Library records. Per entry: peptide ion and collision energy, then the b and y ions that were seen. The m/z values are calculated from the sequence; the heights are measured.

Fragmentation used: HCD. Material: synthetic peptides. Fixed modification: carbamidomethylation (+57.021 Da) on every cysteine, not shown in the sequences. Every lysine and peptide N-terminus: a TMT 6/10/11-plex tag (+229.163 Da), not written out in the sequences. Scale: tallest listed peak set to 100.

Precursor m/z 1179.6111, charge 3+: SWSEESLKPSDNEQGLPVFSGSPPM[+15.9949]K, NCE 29
317.2022 10 b1+
359.2120 13 y4++
376.2757 13 y1+
503.2816 7 b2+
590.3136 3 b3+
620.3639 7 y3+
646.3495 3 y10++
702.8915 7 y11++
703.3900 43 b8++
717.4167 50 y4+
719.3562 7 b4+
804.4487 10 y5+
848.3987 10 b5+
852.9459 50 b11++
861.4702 10 y6+
909.9673 7 b12++
935.4308 7 b6+
948.5022 13 y7+
974.4878 13 y16++
1038.5179 20 b14++
1048.5149 7 b7+
1066.5302 10 y18++
1067.0287 53 b15++
1095.5706 17 y8+
1123.5707 100 b16++
1172.0970 7 b17++
1221.6312 17 b18++
1291.6918 47 y10+
1295.1655 10 b19++
1404.7759 3 y11+
1405.7727 30 b8+
1410.7083 13 b22++
1461.7974 3 y12+

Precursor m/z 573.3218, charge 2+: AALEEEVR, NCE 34
175.1190 37 y1+
274.1874 100 y2+
301.2073 14 b1+
372.2444 12 b2+
403.2299 13 y3+
485.3285 15 b3+
532.2725 19 y4+
614.3711 29 b4+
661.3151 5 y5+
743.4137 34 b5+
774.3992 7 y6+
845.4363 17 y7+
872.4563 76 b6+
971.5247 12 b7+

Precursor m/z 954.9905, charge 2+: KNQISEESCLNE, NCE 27
148.0604 2 y1+
262.1034 18 y2+
375.1874 7 y3+
535.2181 7 y4+
579.8478 23 b6++
587.4281 14 b1+
622.2501 5 y5+
644.3691 45 b7++
687.8851 26 b8++
701.4710 7 b2+
751.2927 3 y6+
767.9004 100 b9++
824.4424 77 b10++
829.5296 13 b3+
880.3353 2 y7+
881.4639 82 b11++
942.6136 23 b4+
967.3673 3 y8+
1029.6458 7 b5+
1158.6884 8 b6+
1287.7308 14 b7+
1374.7629 6 b8+
1534.7936 2 b9+
1647.8777 2 b10+

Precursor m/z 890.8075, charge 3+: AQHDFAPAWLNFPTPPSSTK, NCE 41
283.6660 7 b3++
301.2073 13 b1+
341.1795 73 b4++
374.7238 25 y5++
376.2757 31 y1+
414.7137 55 b5++
423.2502 58 y6++
429.2659 28 b2+
450.2323 100 b6++
477.3234 21 y2+
498.7587 25 b7++
534.2772 38 b8++
564.3555 28 y3+
566.3248 17 b3+
627.3169 5 b9++
651.3875 36 y4+
681.3517 81 b4+
683.8589 7 b10++
740.8804 1 b11++
748.4402 62 y5+
802.4377 1 y12++
814.4146 1 b12++
828.4202 49 b5+
845.4930 93 y6+
899.4573 68 b6+
946.5406 8 y7+
996.5101 5 b7+
1043.5934 15 y8+
1067.5471 18 b8+
1190.6619 1 y9+
1253.6265 3 b9+
1480.7534 1 b11+

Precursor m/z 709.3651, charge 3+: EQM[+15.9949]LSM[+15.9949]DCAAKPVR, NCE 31
175.1190 15 y1+
359.2128 10 b1+
364.7527 4 y4++
371.2401 12 y3+
400.2712 4 y5++
435.7898 4 y6++
487.2714 5 b2+
515.8051 100 y7++
573.3185 5 y8++
646.8362 3 y9++
690.3523 3 y10++
728.4980 2 y4+
746.8943 2 y11++
747.3909 6 b4+
834.4229 3 b5+
870.5723 2 y6+
878.4276 10 b11++
976.4882 6 b13++
1096.4852 10 b7+

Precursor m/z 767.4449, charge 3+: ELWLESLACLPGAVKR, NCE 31
175.1190 17 y1+
266.6920 1 y2++
351.7448 2 y4++
359.2128 26 b1+
428.7820 47 y6++
472.2969 23 b2+
485.3240 10 y7++
532.3768 3 y2+
565.3393 12 y8++
600.8578 15 y9++
631.4453 2 y3+
657.3999 8 y10++
658.3762 27 b3+
700.9159 32 y11++
759.5038 7 y5+
765.4372 21 y12++
771.4603 22 b4+
821.9792 30 y13++
856.5566 100 y6+
900.5028 27 b5+
915.0189 36 y14++
971.5609 32 y15++
987.5349 22 b6+
1063.6078 19 b15++
1100.6189 11 b7+
1129.6713 17 y8+
1171.6560 23 b8+
1200.7084 13 y9+
1313.7925 2 y10+
1331.6866 13 b9+
1400.8245 3 y11+
1444.7708 9 b10+
1529.8671 2 y12+